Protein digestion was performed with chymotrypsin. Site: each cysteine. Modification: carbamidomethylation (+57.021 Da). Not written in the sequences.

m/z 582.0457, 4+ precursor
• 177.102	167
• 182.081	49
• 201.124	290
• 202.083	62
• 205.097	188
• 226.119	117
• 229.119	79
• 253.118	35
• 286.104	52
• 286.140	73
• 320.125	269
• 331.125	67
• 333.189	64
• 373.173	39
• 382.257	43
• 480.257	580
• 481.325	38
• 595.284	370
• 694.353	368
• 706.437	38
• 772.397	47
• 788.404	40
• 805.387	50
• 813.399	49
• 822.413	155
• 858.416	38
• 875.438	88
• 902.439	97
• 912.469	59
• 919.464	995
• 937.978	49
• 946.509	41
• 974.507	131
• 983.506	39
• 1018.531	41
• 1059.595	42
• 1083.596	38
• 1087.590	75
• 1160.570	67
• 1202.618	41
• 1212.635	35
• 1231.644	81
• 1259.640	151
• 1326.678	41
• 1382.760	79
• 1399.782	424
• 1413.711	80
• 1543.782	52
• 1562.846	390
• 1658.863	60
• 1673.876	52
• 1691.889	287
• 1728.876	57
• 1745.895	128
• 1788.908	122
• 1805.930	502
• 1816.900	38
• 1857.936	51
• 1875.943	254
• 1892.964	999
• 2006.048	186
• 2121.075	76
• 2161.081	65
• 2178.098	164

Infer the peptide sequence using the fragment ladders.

From precursor m/z 582.0457 and charge 4+, the neutral mass comes to 2324.154 Da.

Series: y; read from: C-terminus; start: water plus a proton (19.018):
y? 480.257: +461.239 = a stretch of undetermined residues
y? 595.284: +115.027 = D
y? 694.353: +99.069 = V
y? 822.413: +128.060 = Q
y? 919.464: +97.051 = P
y? 1018.531: +99.067 = V
y? 1399.782: +381.251 = a stretch of undetermined residues
y? 1562.846: +163.064 = Y
y? 1691.889: +129.043 = E
y? 1805.930: +114.041 = N
y? 1892.964: +87.034 = S
y? 2006.048: +113.084 = L/I
y? 2121.075: +115.027 = D
y? 2178.098: +57.023 = G
Beyond the last y ion, up to the whole peptide (MH+): 147.06 = F

In the b series, reading runs from the N-terminus and begins at a proton (1.007):
b2 205.097: +204.090 = a gap, perhaps F + G
b3 320.125: +115.028 = D

Reading, N- to C-terminus: FGDLSNEY(381.251 Da)VPQVD(461.239 Da) (unresolved stretches are given as masses). Each L may be isoleucine.

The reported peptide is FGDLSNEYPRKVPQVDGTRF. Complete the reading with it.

PRK weighs 381.249, for the gap of 381.251.
GTRF weighs 461.239, for the gap of 461.239.
Whole peptide: calculated 2324.155 Da, measured 2324.154.

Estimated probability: 99%
Peak identities:
177.102: a2
201.124: int. LS
202.083: int. SN
205.097: b2
226.119: int. PQ
229.119: int. DL
286.140: int. GDL
320.125: b3
331.125: int. SNE
373.173: int. GDLS
382.257: int. PRK
480.257: y4
481.325: int. PRKV
595.284: y5
694.353: y6
706.437: int. PRKVPQ
805.387: y7-NH3
822.413: y7
902.439: y8-NH3
919.464: y8
937.978: y16-H2O++
1018.531: y9
1382.760: y12-NH3
1399.782: y12
1562.846: y13
1673.876: y14-H2O
1691.889: y14
1788.908: y15-NH3
1805.930: y15
1875.943: y16-NH3
1892.964: y16
2006.048: y17
2121.075: y18
2161.081: y19-NH3
2178.098: y19